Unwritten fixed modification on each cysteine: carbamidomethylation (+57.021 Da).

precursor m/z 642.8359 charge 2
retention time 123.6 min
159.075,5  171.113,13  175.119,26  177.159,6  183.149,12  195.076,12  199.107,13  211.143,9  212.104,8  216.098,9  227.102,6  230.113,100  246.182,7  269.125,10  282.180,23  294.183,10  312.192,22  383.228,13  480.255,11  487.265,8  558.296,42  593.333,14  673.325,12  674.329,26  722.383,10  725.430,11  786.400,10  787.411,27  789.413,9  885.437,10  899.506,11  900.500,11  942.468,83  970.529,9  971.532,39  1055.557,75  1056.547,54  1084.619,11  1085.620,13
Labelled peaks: int. IG at 171.113, y1 at 175.119, b2-18 at 212.104, b2 at 230.113, y4 at 480.255, y5 at 593.333, y6 at 722.383, y7 at 885.437, y8 at 942.468, y9 at 1055.557
Sequence: TQIGYEISFAR (strong)
Elemental formula: C58H89N15O18
Monoisotopic mass: 1283.6510 Da
Mass error: +4.9 ppm
Matched intensity: 43%
Organism: Pseudomonas aeruginosa
Order not fixed by the main ion series: T1-Q2, S8-A10
Apparently also in the isolation window: TPLALLDAPASGR (2+, m/z 641.36): b2 at 199.107, b3 at 312.192, b4 at 383.228, y5 at 487.265, y6 at 558.296, y7 at 673.325, y10 at 970.529

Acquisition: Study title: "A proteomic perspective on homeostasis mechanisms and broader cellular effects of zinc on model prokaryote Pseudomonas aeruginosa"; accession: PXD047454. The biological source of the sample is Pseudomonas aeruginosa PAO1. Sample details: material: cells; medium: M9 minimal medium; time: 16 h (mid-log phase). Protein cleavage by trypsin. Instrument used: Q Exactive.